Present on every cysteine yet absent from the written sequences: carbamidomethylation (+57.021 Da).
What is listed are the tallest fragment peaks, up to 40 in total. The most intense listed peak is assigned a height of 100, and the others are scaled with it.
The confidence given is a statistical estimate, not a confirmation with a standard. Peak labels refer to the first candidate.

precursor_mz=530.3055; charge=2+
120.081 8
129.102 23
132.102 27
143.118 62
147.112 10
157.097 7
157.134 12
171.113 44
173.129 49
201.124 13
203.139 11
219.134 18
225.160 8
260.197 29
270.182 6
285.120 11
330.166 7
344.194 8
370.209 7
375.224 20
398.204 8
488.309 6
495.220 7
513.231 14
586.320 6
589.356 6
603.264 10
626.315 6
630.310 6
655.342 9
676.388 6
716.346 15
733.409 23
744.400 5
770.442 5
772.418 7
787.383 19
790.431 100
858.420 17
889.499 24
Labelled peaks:
* 147.112 = y1
* 260.197 = y2
* 375.224 = y3
* 488.309 = y4
* 589.356 = y5
* 676.388 = y6
* 733.409 = y7
* 790.431 = y8
* 889.499 = y9
* 171.113 = b2
* 270.182 = b3
* 129.102 = y1-H2O
* 772.418 = y8-H2O
* 143.118 = a2
* 157.097 = internal VG
* 330.166 = internal TID
ID: GLVGGSTIDIK 0.99
Mods: none | Elemental formula: C46H82N12O16 | Calculated monoisotopic mass: 1058.5972 Da | Share of listed intensity explained: 56% | Bond coverage: 9 of 10 | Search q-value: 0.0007 | Source protein: LAMP family protein lmp-1 (lmp-1, Q11117) | Neutral mass: 1058.596 Da

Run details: The sample derives from Caenorhabditis elegans. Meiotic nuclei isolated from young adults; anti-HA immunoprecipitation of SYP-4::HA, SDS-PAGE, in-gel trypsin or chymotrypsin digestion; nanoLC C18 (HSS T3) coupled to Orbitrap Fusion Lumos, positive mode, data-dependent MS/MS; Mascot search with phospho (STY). Recorded for this sample: strain: syp-4::ha(ie29); gfp::cosa-1(meIs8); genotype: HA-tagged SYP-4, GFP-tagged COSA-1; material: meiotic nuclei from germline; time: young adult (48 hours after L1); medium: peptone-enriched nematode growth medium with E. coli OP50; treatment: bait: anti-HA antibody (SYP-4::HA); extract: anti-HA immunoprecipitation, in-gel digestion. Protease: chymotrypsin.